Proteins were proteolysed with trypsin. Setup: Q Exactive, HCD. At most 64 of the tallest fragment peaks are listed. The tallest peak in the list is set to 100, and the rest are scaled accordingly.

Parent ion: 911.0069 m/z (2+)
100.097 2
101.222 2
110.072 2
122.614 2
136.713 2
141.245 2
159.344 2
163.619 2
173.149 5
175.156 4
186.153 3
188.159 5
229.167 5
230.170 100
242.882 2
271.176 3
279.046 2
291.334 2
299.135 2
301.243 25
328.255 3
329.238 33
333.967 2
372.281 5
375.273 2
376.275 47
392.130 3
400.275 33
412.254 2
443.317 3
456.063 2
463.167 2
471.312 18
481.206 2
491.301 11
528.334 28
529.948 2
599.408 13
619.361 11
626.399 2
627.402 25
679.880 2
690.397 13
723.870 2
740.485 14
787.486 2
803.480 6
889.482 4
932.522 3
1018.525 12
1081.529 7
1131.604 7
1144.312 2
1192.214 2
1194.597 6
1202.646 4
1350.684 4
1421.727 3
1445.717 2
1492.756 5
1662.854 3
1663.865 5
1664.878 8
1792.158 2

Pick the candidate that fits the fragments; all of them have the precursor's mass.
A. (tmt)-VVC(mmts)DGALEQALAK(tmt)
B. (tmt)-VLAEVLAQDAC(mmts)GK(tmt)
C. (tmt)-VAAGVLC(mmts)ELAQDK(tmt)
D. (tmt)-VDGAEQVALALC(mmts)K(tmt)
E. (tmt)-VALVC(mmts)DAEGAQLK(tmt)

Answer: C

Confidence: confident
Fragment annotation:
cleaved tag: 230.170
int(C(mmts)E): 279.046
a1: 301.243
b1: 329.238
a2: 372.281
y1: 376.275
int(LC(mmts)E): 392.130
b2: 400.275
a3: 443.317
int(C(mmts)ELA): 463.167
b3: 471.312
y2: 491.301
b4: 528.334
a5: 599.408
y3: 619.361
b5: 627.402
y4: 690.397
b6: 740.485
y5: 803.480
b7: 889.482
y6: 932.522
b8: 1018.525
y7: 1081.529
b9: 1131.604
y8: 1194.597
b10: 1202.646
y10: 1350.684
y11: 1421.727
y12: 1492.756